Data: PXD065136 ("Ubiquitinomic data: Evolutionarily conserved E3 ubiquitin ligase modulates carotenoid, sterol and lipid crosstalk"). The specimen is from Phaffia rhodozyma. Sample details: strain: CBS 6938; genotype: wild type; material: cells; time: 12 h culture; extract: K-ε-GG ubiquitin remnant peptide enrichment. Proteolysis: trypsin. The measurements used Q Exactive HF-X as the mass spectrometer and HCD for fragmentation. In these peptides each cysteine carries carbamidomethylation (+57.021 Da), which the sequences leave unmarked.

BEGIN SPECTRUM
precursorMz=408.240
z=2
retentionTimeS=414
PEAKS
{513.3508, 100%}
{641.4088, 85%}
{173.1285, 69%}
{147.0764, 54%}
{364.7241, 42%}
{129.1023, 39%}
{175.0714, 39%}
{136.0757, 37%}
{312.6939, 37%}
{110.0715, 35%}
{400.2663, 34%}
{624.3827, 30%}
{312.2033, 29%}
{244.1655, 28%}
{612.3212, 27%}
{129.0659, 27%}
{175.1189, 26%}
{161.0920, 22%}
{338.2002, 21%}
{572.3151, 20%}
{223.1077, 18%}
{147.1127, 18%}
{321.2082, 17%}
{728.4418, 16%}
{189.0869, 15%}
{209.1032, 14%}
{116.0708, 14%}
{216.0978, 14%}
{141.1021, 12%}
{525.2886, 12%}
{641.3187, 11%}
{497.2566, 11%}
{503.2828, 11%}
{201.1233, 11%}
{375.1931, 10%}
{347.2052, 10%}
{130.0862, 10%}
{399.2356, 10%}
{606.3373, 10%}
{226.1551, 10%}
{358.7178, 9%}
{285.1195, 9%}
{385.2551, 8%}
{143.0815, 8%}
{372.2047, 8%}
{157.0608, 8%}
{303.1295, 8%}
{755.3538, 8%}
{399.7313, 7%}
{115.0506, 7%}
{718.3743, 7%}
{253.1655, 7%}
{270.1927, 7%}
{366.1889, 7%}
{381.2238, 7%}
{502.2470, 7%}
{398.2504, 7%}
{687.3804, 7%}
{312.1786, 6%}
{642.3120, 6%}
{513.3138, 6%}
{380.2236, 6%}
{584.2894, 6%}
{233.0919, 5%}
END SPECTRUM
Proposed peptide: SSAGLKPR - 0.95
Molecular formula: C34H62N12O11 | Bond coverage: 5 of 7 | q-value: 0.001 | Observed mass: 814.465 Da | Order not shown by the fragments: A3-G4, K6-P7
Peak identities: 129.0659 = internal AG | 147.0764 = a2 | 157.0608 = b2-H2O | 175.0714 = b2 | 175.1189 = y1 | 216.0978 = internal SAG | 226.1551 = internal KP | 285.1195 = b4-H2O | 303.1295 = b4 | 312.1786 = b7-H2O++ | 312.6939 = y6-NH3++ | 321.2082 = y6++ | 364.7241 = y7++ | 399.2356 = p-H2O++ | 399.7313 = p-NH3++ | 400.2663 = y3 | 513.3508 = y4 | 624.3827 = y6-NH3 | 641.4088 = y6 | 728.4418 = y7